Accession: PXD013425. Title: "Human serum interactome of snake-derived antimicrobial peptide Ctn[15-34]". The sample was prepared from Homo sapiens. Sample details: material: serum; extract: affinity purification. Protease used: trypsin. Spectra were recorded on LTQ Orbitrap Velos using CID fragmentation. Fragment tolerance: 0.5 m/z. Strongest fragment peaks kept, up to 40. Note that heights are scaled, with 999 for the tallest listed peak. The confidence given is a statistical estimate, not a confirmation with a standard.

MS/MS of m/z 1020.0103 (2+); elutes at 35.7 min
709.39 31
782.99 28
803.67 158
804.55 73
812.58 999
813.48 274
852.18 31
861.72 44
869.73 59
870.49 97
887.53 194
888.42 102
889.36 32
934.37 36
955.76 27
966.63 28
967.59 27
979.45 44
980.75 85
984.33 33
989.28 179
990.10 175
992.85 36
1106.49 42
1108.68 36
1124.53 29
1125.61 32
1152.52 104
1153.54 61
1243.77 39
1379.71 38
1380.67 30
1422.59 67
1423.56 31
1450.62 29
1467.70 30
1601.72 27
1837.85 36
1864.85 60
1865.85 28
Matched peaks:
709.39	b7
887.53	y8
888.42	y8 13C
1124.53	a11
1152.52	b11
1153.54	b11 13C
1243.77	y11
1601.72	y15
1864.85	b18
1865.85	b18 13C
Matches:
#1 TAKDALSSVQESQVAQQAR + a sodium ion in place of a proton (+21.982 Da) (site open), toss-up, 40%